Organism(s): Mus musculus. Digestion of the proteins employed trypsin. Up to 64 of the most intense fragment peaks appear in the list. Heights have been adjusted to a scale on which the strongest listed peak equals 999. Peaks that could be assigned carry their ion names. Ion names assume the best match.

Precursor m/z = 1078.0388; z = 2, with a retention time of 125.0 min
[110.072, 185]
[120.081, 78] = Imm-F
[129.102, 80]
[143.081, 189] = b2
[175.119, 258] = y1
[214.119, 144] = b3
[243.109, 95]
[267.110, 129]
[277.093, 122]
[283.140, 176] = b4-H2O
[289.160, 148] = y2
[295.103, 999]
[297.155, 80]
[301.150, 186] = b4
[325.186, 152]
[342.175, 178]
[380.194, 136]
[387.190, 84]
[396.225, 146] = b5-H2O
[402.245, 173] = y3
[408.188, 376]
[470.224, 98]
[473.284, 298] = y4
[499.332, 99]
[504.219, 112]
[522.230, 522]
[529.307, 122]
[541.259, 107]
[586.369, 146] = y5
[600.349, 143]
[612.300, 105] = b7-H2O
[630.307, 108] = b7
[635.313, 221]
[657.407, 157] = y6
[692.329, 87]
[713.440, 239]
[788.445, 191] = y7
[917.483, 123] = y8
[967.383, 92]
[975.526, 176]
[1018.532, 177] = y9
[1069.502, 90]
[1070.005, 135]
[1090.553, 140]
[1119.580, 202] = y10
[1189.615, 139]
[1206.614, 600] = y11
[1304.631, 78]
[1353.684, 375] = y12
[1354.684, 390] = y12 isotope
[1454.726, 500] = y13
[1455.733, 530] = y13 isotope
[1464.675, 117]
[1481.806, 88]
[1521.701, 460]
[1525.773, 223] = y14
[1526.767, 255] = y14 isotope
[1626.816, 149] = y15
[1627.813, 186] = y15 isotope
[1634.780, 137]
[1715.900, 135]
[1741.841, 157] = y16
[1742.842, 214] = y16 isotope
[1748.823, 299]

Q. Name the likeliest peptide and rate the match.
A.
  AAASLDTATFSTTEMALALNR (prob. 99%)

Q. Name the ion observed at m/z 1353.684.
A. m/z 1353.684, ion y12, the last 12 residues (FSTTEMALALNR), charge 1+.